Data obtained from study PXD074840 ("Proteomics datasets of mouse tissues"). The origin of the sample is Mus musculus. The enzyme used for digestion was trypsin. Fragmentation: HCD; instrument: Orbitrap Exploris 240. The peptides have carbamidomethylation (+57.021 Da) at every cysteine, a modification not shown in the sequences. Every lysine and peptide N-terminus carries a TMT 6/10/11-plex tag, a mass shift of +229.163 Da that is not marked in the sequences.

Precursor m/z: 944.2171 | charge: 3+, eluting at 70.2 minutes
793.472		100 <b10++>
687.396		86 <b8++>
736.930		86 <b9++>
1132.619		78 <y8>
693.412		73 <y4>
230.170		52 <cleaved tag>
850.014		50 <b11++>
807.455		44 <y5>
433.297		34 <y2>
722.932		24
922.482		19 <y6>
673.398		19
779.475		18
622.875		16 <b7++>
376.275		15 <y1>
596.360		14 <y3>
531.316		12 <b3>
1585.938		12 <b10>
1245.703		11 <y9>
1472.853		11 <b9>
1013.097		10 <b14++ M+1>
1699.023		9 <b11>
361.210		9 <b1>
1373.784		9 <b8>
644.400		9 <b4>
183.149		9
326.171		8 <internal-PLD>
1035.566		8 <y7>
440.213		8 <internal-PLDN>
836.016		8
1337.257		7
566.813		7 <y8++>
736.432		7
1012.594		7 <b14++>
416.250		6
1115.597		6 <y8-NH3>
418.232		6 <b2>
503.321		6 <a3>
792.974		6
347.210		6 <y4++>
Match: MGLINKEEVLLPLDNPYGK (99%)
PTMs: only the fixed ones; Calculated monoisotopic mass: 2829.6283 Da; Mass error: +0.4 ppm; Intensity explained: 89%; Taxon: Mus musculus; Precursor neutral mass: 2829.629 Da; Stretches of unproven order: N5-E7